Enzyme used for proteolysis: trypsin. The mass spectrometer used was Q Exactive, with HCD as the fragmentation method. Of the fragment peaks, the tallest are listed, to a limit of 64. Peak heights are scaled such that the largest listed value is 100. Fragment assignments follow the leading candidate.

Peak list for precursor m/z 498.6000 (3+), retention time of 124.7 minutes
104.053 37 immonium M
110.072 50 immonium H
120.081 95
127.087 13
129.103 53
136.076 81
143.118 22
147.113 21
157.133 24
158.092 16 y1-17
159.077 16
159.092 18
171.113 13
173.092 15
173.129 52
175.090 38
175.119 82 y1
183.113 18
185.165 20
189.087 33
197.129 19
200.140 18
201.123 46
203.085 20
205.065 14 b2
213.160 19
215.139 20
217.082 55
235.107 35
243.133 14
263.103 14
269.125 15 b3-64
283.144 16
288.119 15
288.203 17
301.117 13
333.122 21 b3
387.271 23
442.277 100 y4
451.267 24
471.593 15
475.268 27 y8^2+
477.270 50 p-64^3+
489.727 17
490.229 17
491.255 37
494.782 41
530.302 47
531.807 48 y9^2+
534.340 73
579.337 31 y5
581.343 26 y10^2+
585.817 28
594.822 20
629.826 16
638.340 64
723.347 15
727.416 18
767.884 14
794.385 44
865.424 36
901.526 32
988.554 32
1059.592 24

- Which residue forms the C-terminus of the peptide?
  Arginine, i.e. R.

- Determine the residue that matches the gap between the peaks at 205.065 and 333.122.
  They sit 128.057 apart, and that matches glutamine (Q) (residue mass 128.059).

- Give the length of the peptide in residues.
  It contains 13 residues.

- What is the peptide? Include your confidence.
  M(ox)GQVLEQLHPLGR, probability 0.99

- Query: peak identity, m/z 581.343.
  Ion: y10^2+. m/z: 581.343. Corresponds to the last 10 residues (VLEQLHPLGR), charge 2+.

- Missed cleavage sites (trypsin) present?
  The peptide contains none.

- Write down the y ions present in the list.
  y1, y4, y5, y8, y9 and y10.

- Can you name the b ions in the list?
  b2 and b3.